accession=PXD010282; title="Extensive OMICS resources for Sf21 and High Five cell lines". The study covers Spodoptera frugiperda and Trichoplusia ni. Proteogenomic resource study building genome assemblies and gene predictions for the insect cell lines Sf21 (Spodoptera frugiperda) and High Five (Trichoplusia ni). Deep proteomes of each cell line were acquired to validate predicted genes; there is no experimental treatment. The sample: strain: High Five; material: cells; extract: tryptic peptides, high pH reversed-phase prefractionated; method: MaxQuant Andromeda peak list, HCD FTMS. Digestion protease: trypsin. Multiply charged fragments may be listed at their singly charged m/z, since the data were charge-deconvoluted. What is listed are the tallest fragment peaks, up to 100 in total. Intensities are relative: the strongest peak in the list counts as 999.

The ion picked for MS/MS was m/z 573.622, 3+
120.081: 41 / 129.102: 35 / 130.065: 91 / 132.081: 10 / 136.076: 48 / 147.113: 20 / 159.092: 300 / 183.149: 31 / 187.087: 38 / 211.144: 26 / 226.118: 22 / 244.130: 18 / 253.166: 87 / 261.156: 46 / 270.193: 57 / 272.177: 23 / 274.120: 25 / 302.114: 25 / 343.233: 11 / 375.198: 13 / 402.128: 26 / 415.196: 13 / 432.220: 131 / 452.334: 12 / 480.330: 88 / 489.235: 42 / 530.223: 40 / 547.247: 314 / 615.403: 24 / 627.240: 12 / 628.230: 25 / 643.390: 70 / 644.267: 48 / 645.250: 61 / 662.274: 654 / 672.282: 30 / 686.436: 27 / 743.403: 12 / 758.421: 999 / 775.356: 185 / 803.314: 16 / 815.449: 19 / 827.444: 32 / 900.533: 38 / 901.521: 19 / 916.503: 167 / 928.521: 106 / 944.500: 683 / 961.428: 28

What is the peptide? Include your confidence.
LRPIYDWLDN(+0.98)GNNK
Certainty: confident

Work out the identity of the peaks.
147.11 y1, 261.16 y2, 375.20 y3, 432.22 y4, 547.25 y5, 662.27 y6, 775.36 y7, 270.19 b2, 480.33 b4, 643.39 b5, 758.42 b6, 944.50 b7, 129.10 y1-H2O, 244.13 y2-NH3, 415.20 y4-NH3, 530.22 y5-NH3, 644.27 y6-H2O, 645.25 y6-NH3, 253.17 b2-NH3, 452.33 a4, 916.50 a7, 183.15 internal PI-CO, 211.14 internal PI, 274.12 internal DW-CO, 302.11 internal DW, 402.13 internal DN(+0.98)GN, 489.24 internal PIYD, 136.08 imm. Y, 159.09 imm. W

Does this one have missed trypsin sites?
Missed cleavages: none.